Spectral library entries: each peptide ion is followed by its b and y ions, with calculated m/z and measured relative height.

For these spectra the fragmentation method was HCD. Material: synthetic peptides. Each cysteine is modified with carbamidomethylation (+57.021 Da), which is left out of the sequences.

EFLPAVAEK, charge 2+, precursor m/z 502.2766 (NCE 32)
x:614.351, i:100, ion:y6+
x:307.679, i:61, ion:y6++
x:277.118, i:31, ion:b2+
x:347.193, i:22, ion:y3+
x:517.298, i:15, ion:y5+
x:446.261, i:15, ion:y4+
x:727.435, i:13, ion:y7+
x:147.113, i:6, ion:y1+
x:276.155, i:6, ion:y2+
x:364.221, i:3, ion:y7++
x:390.202, i:1, ion:b3+
x:874.503, i:1, ion:y8+
x:487.255, i:1, ion:b4+
x:558.292, i:1, ion:b5+

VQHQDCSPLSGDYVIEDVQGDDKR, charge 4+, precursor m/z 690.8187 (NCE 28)
x:848.395, i:100, ion:y15++
x:635.978, i:49, ion:y17+++
x:953.463, i:49, ion:y17++
x:855.341, i:42, ion:b7+
x:804.879, i:39, ion:y14++
x:303.214, i:26, ion:y2+
x:587.789, i:23, ion:y10++
x:904.937, i:22, ion:y16++
x:637.323, i:20, ion:y11++
x:476.701, i:20, ion:b8++
x:590.289, i:18, ion:y5+
x:718.854, i:17, ion:y12++
x:428.174, i:16, ion:b7++
x:1061.486, i:14, ion:y9+
x:776.368, i:13, ion:y13++
x:718.348, i:13, ion:y6+
x:1174.570, i:12, ion:y10+
x:533.243, i:12, ion:b9++
x:608.279, i:11, ion:b5+
x:817.416, i:11, ion:y7+
x:768.309, i:10, ion:b6+
x:932.443, i:9, ion:y8+
x:531.247, i:6, ion:y9++
x:384.658, i:6, ion:b6++
x:576.759, i:6, ion:b10++
x:850.391, i:6, ion:b15++
x:1065.478, i:5, ion:b9+
x:365.193, i:5, ion:b3+
x:175.119, i:5, ion:y1+
x:418.241, i:5, ion:y3+
x:409.212, i:5, ion:y7++
x:228.134, i:4, ion:b2+
x:1273.638, i:4, ion:y11+
x:493.252, i:4, ion:b4+
x:304.643, i:4, ion:b5++
x:662.783, i:3, ion:b12++
x:664.988, i:3, ion:y18+++
x:466.725, i:3, ion:y8++
x:996.979, i:3, ion:y18++
x:295.648, i:1, ion:y5++
x:359.678, i:1, ion:y6++

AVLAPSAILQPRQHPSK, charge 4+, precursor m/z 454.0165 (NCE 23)
x:486.944, i:100, ion:y13+++
x:729.912, i:24, ion:y13++
x:681.386, i:16, ion:y12++
x:545.809, i:13, ion:y9++
x:171.113, i:11, ion:b2+
x:510.623, i:10, ion:y14+++
x:637.870, i:9, ion:y11++
x:602.352, i:9, ion:y10++
x:284.197, i:8, ion:b3+
x:454.593, i:5, ion:y12+++
x:355.234, i:3, ion:b4+
x:489.267, i:3, ion:y8++
x:331.198, i:3, ion:y3+
x:425.238, i:3, ion:y7++
x:610.356, i:2, ion:b7+
x:765.431, i:2, ion:y14++
x:147.113, i:1, ion:y1+
x:401.903, i:1, ion:y10+++
x:849.469, i:1, ion:y7+
x:539.319, i:1, ion:b6+
x:527.307, i:1, ion:b15+++
x:596.315, i:1, ion:y5+
x:673.401, i:1, ion:b13++
x:452.287, i:1, ion:b5+

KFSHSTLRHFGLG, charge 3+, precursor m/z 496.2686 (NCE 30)
x:649.841, i:100, ion:b11++
x:679.852, i:81, ion:y12++
x:606.318, i:54, ion:y11++
x:547.796, i:32, ion:b9++
x:189.123, i:20, ion:y2+
x:562.802, i:20, ion:y10++
x:987.537, i:14, ion:y9+
x:621.331, i:13, ion:b10++
x:686.373, i:8, ion:y6+
x:799.457, i:8, ion:y7+
x:706.383, i:8, ion:b12++
x:900.505, i:8, ion:y8+
x:494.272, i:8, ion:y9++
x:500.262, i:7, ion:b4+
x:393.213, i:7, ion:y4+
x:479.267, i:7, ion:b8++
x:530.272, i:6, ion:y5+
x:276.171, i:4, ion:b2+
x:250.634, i:3, ion:b4++
x:246.145, i:3, ion:y3+
x:344.674, i:3, ion:b6++
x:587.294, i:2, ion:b5+
x:294.150, i:2, ion:b5++
x:401.216, i:2, ion:b7++
x:450.756, i:2, ion:y8++
x:363.203, i:1, ion:b3+
x:957.526, i:1, ion:b8+

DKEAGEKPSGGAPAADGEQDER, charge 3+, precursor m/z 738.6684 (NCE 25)
x:544.236, i:100, ion:y10++
x:733.311, i:46, ion:y6+
x:1127.533, i:37, ion:b12+
x:985.938, i:32, ion:y20++
x:1087.465, i:26, ion:y10+
x:564.270, i:25, ion:b12++
x:921.417, i:23, ion:y19++
x:848.338, i:21, ion:y7+
x:741.347, i:21, ion:b16++
x:648.315, i:19, ion:b14++
x:919.375, i:19, ion:y8+
x:683.833, i:18, ion:b15++
x:304.162, i:16, ion:y2+
x:885.898, i:14, ion:y18++
x:955.922, i:13, ion:b20++
x:373.172, i:12, ion:b3+
x:244.129, i:12, ion:b2+
x:728.819, i:10, ion:y15++
x:990.412, i:10, ion:y9+
x:444.209, i:8, ion:b4+
x:630.273, i:8, ion:b6+
x:758.368, i:7, ion:b7+
x:612.796, i:6, ion:b13++
x:792.866, i:5, ion:y16++
x:834.379, i:4, ion:b18++
x:579.755, i:4, ion:y11++
x:547.247, i:4, ion:y4+
x:676.290, i:3, ion:y5+
x:769.858, i:2, ion:b17++
x:419.188, i:2, ion:y3+
x:175.119, i:2, ion:y1+
x:1056.496, i:2, ion:b11+
x:1020.443, i:2, ion:b21++
x:460.191, i:2, ion:y8++
x:1456.630, i:2, ion:y15+
x:857.387, i:1, ion:y17++